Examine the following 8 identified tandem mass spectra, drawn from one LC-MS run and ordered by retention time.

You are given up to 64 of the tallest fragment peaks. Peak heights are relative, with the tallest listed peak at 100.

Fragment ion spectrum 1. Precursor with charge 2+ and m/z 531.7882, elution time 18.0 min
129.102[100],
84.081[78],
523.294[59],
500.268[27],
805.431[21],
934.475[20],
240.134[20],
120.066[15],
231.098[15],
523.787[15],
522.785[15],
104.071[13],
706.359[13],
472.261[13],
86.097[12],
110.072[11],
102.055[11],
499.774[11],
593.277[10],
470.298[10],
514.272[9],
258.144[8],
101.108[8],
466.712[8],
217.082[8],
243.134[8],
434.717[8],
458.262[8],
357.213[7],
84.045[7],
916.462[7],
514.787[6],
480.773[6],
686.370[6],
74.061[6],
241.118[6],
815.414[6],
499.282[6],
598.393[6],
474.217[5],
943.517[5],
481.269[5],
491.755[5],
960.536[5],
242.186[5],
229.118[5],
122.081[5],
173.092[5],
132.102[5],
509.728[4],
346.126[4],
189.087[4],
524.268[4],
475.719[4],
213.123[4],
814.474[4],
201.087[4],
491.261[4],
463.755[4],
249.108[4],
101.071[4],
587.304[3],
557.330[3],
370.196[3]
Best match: KEVLKSEET
Reliability: 0.99
Fragment assignments:
129.102[100] = ?,
84.081[78] = imm K-NH3,
523.294[59] = ?,
500.268[27] = ?,
805.431[21] = y7,
934.475[20] = y8,
240.134[20] = b2-H2O,
120.066[15] = y1,
231.098[15] = y2-H2O,
523.787[15] = ?,
522.785[15] = precursor-H2O++,
104.071[13] = ?,
706.359[13] = y6,
472.261[13] = b8++,
86.097[12] = imm L/I,
110.072[11] = ?,
102.055[11] = y1-H2O,
499.774[11] = ?,
593.277[10] = y5,
470.298[10] = b4,
514.272[9] = ?,
258.144[8] = b2,
101.108[8] = a1,
466.712[8] = ?,
217.082[8] = ?,
243.134[8] = ?,
434.717[8] = ?,
458.262[8] = internal-LKSE,
357.213[7] = b3,
84.045[7] = imm E-H2O,
916.462[7] = y8-H2O,
514.787[6] = ?,
480.773[6] = ?,
686.370[6] = ?,
74.061[6] = imm T,
241.118[6] = b2-NH3,
815.414[6] = ?,
499.282[6] = ?,
598.393[6] = b5,
474.217[5] = internal-KSEE,
943.517[5] = b8,
481.269[5] = ?,
491.755[5] = ?,
960.536[5] = ?,
242.186[5] = ?,
229.118[5] = ?,
122.081[5] = ?,
173.092[5] = ?,
132.102[5] = ?,
509.728[4] = ?,
346.126[4] = internal-SEE,
189.087[4] = ?,
524.268[4] = ?,
475.719[4] = ?,
213.123[4] = ?,
814.474[4] = b7,
201.087[4] = ?,
491.261[4] = ?,
463.755[4] = ?,
249.108[4] = y2,
101.071[4] = ?,
587.304[3] = ?,
557.330[3] = ?,
370.196[3] = ?

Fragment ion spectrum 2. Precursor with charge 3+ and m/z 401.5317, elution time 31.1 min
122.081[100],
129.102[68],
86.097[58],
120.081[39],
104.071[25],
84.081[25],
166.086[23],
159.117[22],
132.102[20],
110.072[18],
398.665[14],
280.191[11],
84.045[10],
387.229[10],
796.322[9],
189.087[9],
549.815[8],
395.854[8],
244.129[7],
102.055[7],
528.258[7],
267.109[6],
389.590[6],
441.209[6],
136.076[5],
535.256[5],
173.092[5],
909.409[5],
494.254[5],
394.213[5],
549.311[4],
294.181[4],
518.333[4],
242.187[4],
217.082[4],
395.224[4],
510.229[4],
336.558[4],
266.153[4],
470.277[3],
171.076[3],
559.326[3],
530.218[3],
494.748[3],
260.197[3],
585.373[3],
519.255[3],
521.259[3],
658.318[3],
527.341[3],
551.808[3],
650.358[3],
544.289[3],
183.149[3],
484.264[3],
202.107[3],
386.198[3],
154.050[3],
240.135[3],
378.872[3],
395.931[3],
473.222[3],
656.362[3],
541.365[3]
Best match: HEKDNGDIKF
Reliability: 0.99
Fragment assignments:
122.081[100] = ?,
129.102[68] = ?,
86.097[58] = imm L/I,
120.081[39] = imm F,
104.071[25] = ?,
84.081[25] = imm K-NH3,
166.086[23] = y1,
159.117[22] = ?,
132.102[20] = ?,
110.072[18] = imm H,
398.665[14] = b7++,
280.191[11] = ?,
84.045[10] = imm E-H2O,
387.229[10] = ?,
796.322[9] = b7,
189.087[9] = ?,
549.815[8] = ?,
395.854[8] = precursor-NH3+++,
244.129[7] = ?,
102.055[7] = imm E,
528.258[7] = ?,
267.109[6] = b2,
389.590[6] = ?,
441.209[6] = ?,
136.076[5] = ?,
535.256[5] = ?,
173.092[5] = ?,
909.409[5] = b8,
494.254[5] = ?,
394.213[5] = ?,
549.311[4] = ?,
294.181[4] = y2,
518.333[4] = ?,
242.187[4] = ?,
217.082[4] = ?,
395.224[4] = ?,
510.229[4] = b4,
336.558[4] = ?,
266.153[4] = ?,
470.277[3] = ?,
171.076[3] = ?,
559.326[3] = ?,
530.218[3] = ?,
494.748[3] = ?,
260.197[3] = ?,
585.373[3] = ?,
519.255[3] = b9++,
521.259[3] = ?,
658.318[3] = ?,
527.341[3] = ?,
551.808[3] = ?,
650.358[3] = ?,
544.289[3] = ?,
183.149[3] = ?,
484.264[3] = ?,
202.107[3] = ?,
386.198[3] = ?,
154.050[3] = ?,
240.135[3] = ?,
378.872[3] = ?,
395.931[3] = ?,
473.222[3] = ?,
656.362[3] = ?,
541.365[3] = ?

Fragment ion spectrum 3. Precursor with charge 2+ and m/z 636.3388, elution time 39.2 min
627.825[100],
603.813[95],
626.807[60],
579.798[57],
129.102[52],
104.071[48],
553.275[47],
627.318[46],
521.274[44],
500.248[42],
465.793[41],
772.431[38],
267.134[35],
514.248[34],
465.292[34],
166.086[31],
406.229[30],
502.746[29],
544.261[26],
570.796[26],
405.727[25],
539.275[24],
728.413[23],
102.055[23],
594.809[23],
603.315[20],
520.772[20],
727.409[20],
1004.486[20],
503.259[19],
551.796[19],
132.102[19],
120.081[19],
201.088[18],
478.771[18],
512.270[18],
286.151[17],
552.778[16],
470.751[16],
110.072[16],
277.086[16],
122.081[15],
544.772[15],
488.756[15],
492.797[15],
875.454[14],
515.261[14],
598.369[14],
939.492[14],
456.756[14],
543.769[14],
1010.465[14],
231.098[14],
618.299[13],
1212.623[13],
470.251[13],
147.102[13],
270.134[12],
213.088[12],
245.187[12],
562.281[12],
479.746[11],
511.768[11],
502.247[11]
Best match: REVDRNQELL
Reliability: 0.90
Fragment assignments:
627.825[100] = precursor-NH3++,
603.813[95] = ?,
626.807[60] = ?,
579.798[57] = ?,
129.102[52] = ?,
104.071[48] = ?,
553.275[47] = ?,
627.318[46] = ?,
521.274[44] = ?,
500.248[42] = b4,
465.793[41] = ?,
772.431[38] = y6,
267.134[35] = ?,
514.248[34] = b8++,
465.292[34] = ?,
166.086[31] = ?,
406.229[30] = ?,
502.746[29] = ?,
544.261[26] = ?,
570.796[26] = b9++,
405.727[25] = ?,
539.275[24] = ?,
728.413[23] = ?,
102.055[23] = imm E,
594.809[23] = ?,
603.315[20] = ?,
520.772[20] = ?,
727.409[20] = ?,
1004.486[20] = ?,
503.259[19] = ?,
551.796[19] = ?,
132.102[19] = y1,
120.081[19] = ?,
201.088[18] = ?,
478.771[18] = ?,
512.270[18] = ?,
286.151[17] = b2,
552.778[16] = ?,
470.751[16] = ?,
110.072[16] = ?,
277.086[16] = ?,
122.081[15] = ?,
544.772[15] = ?,
488.756[15] = ?,
492.797[15] = ?,
875.454[14] = ?,
515.261[14] = ?,
598.369[14] = ?,
939.492[14] = ?,
456.756[14] = ?,
543.769[14] = ?,
1010.465[14] = b8-NH3,
231.098[14] = ?,
618.299[13] = ?,
1212.623[13] = ?,
470.251[13] = ?,
147.102[13] = ?,
270.134[12] = ?,
213.088[12] = ?,
245.187[12] = y2,
562.281[12] = b9-NH3++,
479.746[11] = ?,
511.768[11] = ?,
502.247[11] = ?

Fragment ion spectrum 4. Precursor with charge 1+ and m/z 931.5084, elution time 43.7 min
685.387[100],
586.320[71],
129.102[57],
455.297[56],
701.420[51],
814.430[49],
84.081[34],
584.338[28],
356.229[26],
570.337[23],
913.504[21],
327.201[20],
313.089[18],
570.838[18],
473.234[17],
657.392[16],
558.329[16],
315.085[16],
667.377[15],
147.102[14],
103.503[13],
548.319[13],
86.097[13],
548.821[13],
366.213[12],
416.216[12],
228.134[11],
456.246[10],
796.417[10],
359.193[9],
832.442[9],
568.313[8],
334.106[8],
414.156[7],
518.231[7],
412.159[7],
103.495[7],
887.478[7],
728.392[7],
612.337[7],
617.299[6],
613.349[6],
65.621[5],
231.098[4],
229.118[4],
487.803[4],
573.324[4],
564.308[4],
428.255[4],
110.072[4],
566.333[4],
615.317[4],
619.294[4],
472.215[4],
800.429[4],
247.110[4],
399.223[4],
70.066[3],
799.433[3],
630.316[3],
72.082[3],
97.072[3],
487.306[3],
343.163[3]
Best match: TEKGGLVEV
Reliability: 0.99
Fragment assignments:
685.387[100] = b7,
586.320[71] = b6,
129.102[57] = ?,
455.297[56] = ?,
701.420[51] = y7,
814.430[49] = b8,
84.081[34] = imm K-NH3,
584.338[28] = ?,
356.229[26] = internal-KGGL,
570.337[23] = ?,
913.504[21] = precursor-H2O,
327.201[20] = internal-GGLV,
313.089[18] = ?,
570.838[18] = ?,
473.234[17] = b5,
657.392[16] = a7,
558.329[16] = a6,
315.085[16] = ?,
667.377[15] = b7-H2O,
147.102[14] = ?,
103.503[13] = ?,
548.319[13] = ?,
86.097[13] = imm L/I,
548.821[13] = ?,
366.213[12] = ?,
416.216[12] = b4,
228.134[11] = internal-GGL,
456.246[10] = ?,
796.417[10] = b8-H2O,
359.193[9] = b3,
832.442[9] = ?,
568.313[8] = b6-H2O,
334.106[8] = ?,
414.156[7] = ?,
518.231[7] = ?,
412.159[7] = ?,
103.495[7] = ?,
887.478[7] = ?,
728.392[7] = ?,
612.337[7] = ?,
617.299[6] = ?,
613.349[6] = ?,
65.621[5] = ?,
231.098[4] = b2,
229.118[4] = y2-H2O,
487.803[4] = ?,
573.324[4] = y6,
564.308[4] = ?,
428.255[4] = ?,
110.072[4] = ?,
566.333[4] = ?,
615.317[4] = ?,
619.294[4] = ?,
472.215[4] = ?,
800.429[4] = ?,
247.110[4] = ?,
399.223[4] = internal-GLVE,
70.066[3] = ?,
799.433[3] = ?,
630.316[3] = ?,
72.082[3] = imm V,
97.072[3] = ?,
487.306[3] = ?,
343.163[3] = ?

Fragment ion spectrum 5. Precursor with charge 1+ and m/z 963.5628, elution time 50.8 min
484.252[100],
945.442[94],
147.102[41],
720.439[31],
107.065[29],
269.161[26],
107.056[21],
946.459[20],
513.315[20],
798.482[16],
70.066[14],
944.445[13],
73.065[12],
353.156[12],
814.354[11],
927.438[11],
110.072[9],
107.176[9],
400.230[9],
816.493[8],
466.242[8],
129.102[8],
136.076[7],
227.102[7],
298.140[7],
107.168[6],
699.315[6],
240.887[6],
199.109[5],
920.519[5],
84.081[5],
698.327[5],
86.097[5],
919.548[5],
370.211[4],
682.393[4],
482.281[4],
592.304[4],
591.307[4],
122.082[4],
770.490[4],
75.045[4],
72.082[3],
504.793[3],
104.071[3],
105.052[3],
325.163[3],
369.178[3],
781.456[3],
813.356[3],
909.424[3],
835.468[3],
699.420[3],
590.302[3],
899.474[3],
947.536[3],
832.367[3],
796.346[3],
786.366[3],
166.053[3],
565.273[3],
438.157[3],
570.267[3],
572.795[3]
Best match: KDRVTVVF
Reliability: 0.90
Fragment assignments:
484.252[100] = ?,
945.442[94] = ?,
147.102[41] = ?,
720.439[31] = y6,
107.065[29] = ?,
269.161[26] = ?,
107.056[21] = ?,
946.459[20] = ?,
513.315[20] = ?,
798.482[16] = b7,
70.066[14] = ?,
944.445[13] = ?,
73.065[12] = ?,
353.156[12] = ?,
814.354[11] = ?,
927.438[11] = ?,
110.072[9] = ?,
107.176[9] = ?,
400.230[9] = b3,
816.493[8] = ?,
466.242[8] = ?,
129.102[8] = ?,
136.076[7] = ?,
227.102[7] = ?,
298.140[7] = ?,
107.168[6] = ?,
699.315[6] = ?,
240.887[6] = ?,
199.109[5] = ?,
920.519[5] = ?,
84.081[5] = imm K-NH3,
698.327[5] = ?,
86.097[5] = ?,
919.548[5] = ?,
370.211[4] = ?,
682.393[4] = b6-NH3,
482.281[4] = ?,
592.304[4] = ?,
591.307[4] = ?,
122.082[4] = ?,
770.490[4] = a7,
75.045[4] = ?,
72.082[3] = imm V,
504.793[3] = ?,
104.071[3] = ?,
105.052[3] = ?,
325.163[3] = ?,
369.178[3] = ?,
781.456[3] = b7-NH3,
813.356[3] = ?,
909.424[3] = ?,
835.468[3] = y7,
699.420[3] = b6,
590.302[3] = ?,
899.474[3] = ?,
947.536[3] = ?,
832.367[3] = ?,
796.346[3] = ?,
786.366[3] = ?,
166.053[3] = ?,
565.273[3] = ?,
438.157[3] = ?,
570.267[3] = ?,
572.795[3] = ?

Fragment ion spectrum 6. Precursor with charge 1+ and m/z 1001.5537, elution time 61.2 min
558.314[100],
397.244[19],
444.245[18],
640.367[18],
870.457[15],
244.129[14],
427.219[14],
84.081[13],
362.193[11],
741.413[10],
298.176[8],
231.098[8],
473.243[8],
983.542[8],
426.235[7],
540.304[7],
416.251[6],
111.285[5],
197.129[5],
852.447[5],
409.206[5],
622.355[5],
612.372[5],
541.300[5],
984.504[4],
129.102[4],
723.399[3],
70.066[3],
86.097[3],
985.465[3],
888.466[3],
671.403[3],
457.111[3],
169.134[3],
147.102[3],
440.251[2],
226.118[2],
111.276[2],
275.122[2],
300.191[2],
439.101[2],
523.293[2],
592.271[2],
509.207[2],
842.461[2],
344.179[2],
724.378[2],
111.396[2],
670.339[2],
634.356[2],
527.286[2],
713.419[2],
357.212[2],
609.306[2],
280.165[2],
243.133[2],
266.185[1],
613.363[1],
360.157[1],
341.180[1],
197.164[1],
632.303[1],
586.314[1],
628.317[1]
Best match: KDSIPVTEL
Reliability: 0.99
Fragment assignments:
558.314[100] = y5,
397.244[19] = internal-SIPV,
444.245[18] = b4,
640.367[18] = b6,
870.457[15] = b8,
244.129[14] = b2,
427.219[14] = b4-NH3,
84.081[13] = imm K-NH3,
362.193[11] = y3,
741.413[10] = b7,
298.176[8] = internal-SIP,
231.098[8] = internal-TE,
473.243[8] = ?,
983.542[8] = precursor-H2O,
426.235[7] = b4-H2O,
540.304[7] = y5-H2O,
416.251[6] = a4,
111.285[5] = ?,
197.129[5] = internal-PV,
852.447[5] = b8-H2O,
409.206[5] = ?,
622.355[5] = b6-H2O,
612.372[5] = a6,
541.300[5] = b5,
984.504[4] = ?,
129.102[4] = ?,
723.399[3] = b7-H2O,
70.066[3] = imm P,
86.097[3] = imm L/I,
985.465[3] = ?,
888.466[3] = ?,
671.403[3] = y6,
457.111[3] = ?,
169.134[3] = internal-PV-CO,
147.102[3] = ?,
440.251[2] = ?,
226.118[2] = ?,
111.276[2] = ?,
275.122[2] = ?,
300.191[2] = ?,
439.101[2] = ?,
523.293[2] = b5-H2O,
592.271[2] = ?,
509.207[2] = ?,
842.461[2] = a8,
344.179[2] = y3-H2O,
724.378[2] = ?,
111.396[2] = ?,
670.339[2] = ?,
634.356[2] = ?,
527.286[2] = ?,
713.419[2] = a7,
357.212[2] = ?,
609.306[2] = ?,
280.165[2] = internal-SIP-H2O,
243.133[2] = y2-H2O,
266.185[1] = ?,
613.363[1] = ?,
360.157[1] = ?,
341.180[1] = ?,
197.164[1] = ?,
632.303[1] = ?,
586.314[1] = ?,
628.317[1] = ?

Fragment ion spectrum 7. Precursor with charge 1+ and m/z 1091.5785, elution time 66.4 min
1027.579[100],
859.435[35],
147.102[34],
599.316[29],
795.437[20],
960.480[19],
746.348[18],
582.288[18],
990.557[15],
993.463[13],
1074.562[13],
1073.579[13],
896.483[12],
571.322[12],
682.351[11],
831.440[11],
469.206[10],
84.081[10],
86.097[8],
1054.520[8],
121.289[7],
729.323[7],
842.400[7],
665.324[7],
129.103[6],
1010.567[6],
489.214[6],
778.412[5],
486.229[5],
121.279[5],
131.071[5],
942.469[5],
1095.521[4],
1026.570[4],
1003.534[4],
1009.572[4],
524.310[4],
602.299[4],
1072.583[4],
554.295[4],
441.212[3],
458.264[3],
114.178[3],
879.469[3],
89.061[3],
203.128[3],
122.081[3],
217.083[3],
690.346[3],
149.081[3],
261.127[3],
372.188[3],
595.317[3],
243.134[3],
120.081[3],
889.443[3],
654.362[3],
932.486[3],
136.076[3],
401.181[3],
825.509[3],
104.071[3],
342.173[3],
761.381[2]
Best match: KENNIM[Oxidation]ITL
Reliability: 0.99
Fragment assignments:
1027.579[100] = precursor-CH4SO,
859.435[35] = b7,
147.102[34] = ?,
599.316[29] = b5,
795.437[20] = b7-CH4SO,
960.480[19] = b8,
746.348[18] = b6,
582.288[18] = b5-NH3,
990.557[15] = ?,
993.463[13] = ?,
1074.562[13] = precursor-NH3,
1073.579[13] = ?,
896.483[12] = b8-CH4SO,
571.322[12] = a5,
682.351[11] = b6-CH4SO,
831.440[11] = a7,
469.206[10] = b4-NH3,
84.081[10] = imm K-NH3,
86.097[8] = imm L/I,
1054.520[8] = ?,
121.289[7] = ?,
729.323[7] = b6-NH3,
842.400[7] = b7-NH3,
665.324[7] = ?,
129.103[6] = ?,
1010.567[6] = ?,
489.214[6] = internal-NNIM[Oxidation],
778.412[5] = ?,
486.229[5] = b4,
121.279[5] = ?,
131.071[5] = ?,
942.469[5] = b8-H2O,
1095.521[4] = ?,
1026.570[4] = ?,
1003.534[4] = ?,
1009.572[4] = ?,
524.310[4] = ?,
602.299[4] = ?,
1072.583[4] = ?,
554.295[4] = ?,
441.212[3] = ?,
458.264[3] = ?,
114.178[3] = ?,
879.469[3] = ?,
89.061[3] = ?,
203.128[3] = ?,
122.081[3] = ?,
217.083[3] = ?,
690.346[3] = ?,
149.081[3] = ?,
261.127[3] = ?,
372.188[3] = b3,
595.317[3] = ?,
243.134[3] = ?,
120.081[3] = ?,
889.443[3] = ?,
654.362[3] = ?,
932.486[3] = a8,
136.076[3] = ?,
401.181[3] = ?,
825.509[3] = ?,
104.071[3] = ?,
342.173[3] = ?,
761.381[2] = ?

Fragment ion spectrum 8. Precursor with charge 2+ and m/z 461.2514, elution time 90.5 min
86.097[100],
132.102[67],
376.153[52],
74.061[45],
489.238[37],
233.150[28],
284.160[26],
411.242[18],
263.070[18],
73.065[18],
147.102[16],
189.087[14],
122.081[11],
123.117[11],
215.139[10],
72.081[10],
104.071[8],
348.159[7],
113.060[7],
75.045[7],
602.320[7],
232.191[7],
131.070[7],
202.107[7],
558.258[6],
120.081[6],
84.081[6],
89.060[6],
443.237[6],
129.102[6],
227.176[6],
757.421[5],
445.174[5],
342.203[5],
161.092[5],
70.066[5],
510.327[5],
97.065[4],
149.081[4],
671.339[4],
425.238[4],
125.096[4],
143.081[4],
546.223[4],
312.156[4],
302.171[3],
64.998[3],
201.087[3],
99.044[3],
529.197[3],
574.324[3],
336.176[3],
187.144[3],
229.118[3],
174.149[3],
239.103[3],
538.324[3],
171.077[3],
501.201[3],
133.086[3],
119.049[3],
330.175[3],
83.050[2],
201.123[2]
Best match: M[Oxidation]DLIISTL
Reliability: 0.99
Fragment assignments:
86.097[100] = imm L/I,
132.102[67] = y1,
376.153[52] = b3,
74.061[45] = imm T,
489.238[37] = b4,
233.150[28] = y2,
284.160[26] = ?,
411.242[18] = ?,
263.070[18] = b2,
73.065[18] = ?,
147.102[16] = ?,
189.087[14] = internal-ST,
122.081[11] = ?,
123.117[11] = ?,
215.139[10] = y2-H2O,
72.081[10] = ?,
104.071[8] = ?,
348.159[7] = a3,
113.060[7] = ?,
75.045[7] = ?,
602.320[7] = b5,
232.191[7] = ?,
131.070[7] = ?,
202.107[7] = ?,
558.258[6] = ?,
120.081[6] = ?,
84.081[6] = ?,
89.060[6] = ?,
443.237[6] = ?,
129.102[6] = ?,
227.176[6] = internal-LI,
757.421[5] = ?,
445.174[5] = ?,
342.203[5] = internal-DLI,
161.092[5] = internal-ST-CO,
70.066[5] = ?,
510.327[5] = ?,
97.065[4] = ?,
149.081[4] = ?,
671.339[4] = b6-H2O,
425.238[4] = b4-CH4SO,
125.096[4] = ?,
143.081[4] = ?,
546.223[4] = ?,
312.156[4] = b3-CH4SO,
302.171[3] = y3-H2O,
64.998[3] = ?,
201.087[3] = ?,
99.044[3] = ?,
529.197[3] = ?,
574.324[3] = a5,
336.176[3] = ?,
187.144[3] = ?,
229.118[3] = internal-DL,
174.149[3] = ?,
239.103[3] = ?,
538.324[3] = b5-CH4SO,
171.077[3] = internal-ST-H2O,
501.201[3] = ?,
133.086[3] = ?,
119.049[3] = ?,
330.175[3] = ?,
83.050[2] = ?,
201.123[2] = internal-IS

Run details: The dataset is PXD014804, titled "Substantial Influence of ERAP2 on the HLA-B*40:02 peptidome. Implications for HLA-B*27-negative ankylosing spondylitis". The sample analysed here came from Homo sapiens. Sample details: strain: HMy2.C1R transfected with HLA-B*40:02; material: B lymphoblastoid cells; extract: HLA class I-bound peptides (W6/32 immunoaffinity, acid elution). Digestion protocol: none (no protease). Instrument = Q Exactive; fragmentation = HCD.